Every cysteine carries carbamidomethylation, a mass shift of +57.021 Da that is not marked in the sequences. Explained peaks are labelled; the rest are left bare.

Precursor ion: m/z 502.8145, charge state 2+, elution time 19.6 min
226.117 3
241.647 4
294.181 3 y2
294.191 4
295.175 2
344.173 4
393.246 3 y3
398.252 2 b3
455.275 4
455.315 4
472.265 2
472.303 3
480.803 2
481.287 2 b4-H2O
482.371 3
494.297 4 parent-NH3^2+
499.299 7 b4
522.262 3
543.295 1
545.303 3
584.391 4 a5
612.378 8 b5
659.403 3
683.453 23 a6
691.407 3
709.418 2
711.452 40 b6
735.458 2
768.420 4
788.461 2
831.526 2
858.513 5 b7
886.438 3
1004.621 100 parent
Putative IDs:
* RLQTLVFK - near certain, 99%
Precursor error: -3.4 ppm
Bonds covered: 5 of 7
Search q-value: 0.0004
Order not fixed by the main ion series: R1-Q3

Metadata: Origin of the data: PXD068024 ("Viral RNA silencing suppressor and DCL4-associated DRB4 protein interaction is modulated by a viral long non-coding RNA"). Biological source: Nicotiana benthamiana. Conditions of this sample: material: leaf; treatment: TurboID-EYFP-p14 (bait); extract: streptavidin enrichment of biotinylated proteins; dose: 200 µM biotin; time: 40 h post-infiltration plus 6 h biotin; method: timsTOF Pro 2, DDA. The proteins had been digested by trypsin.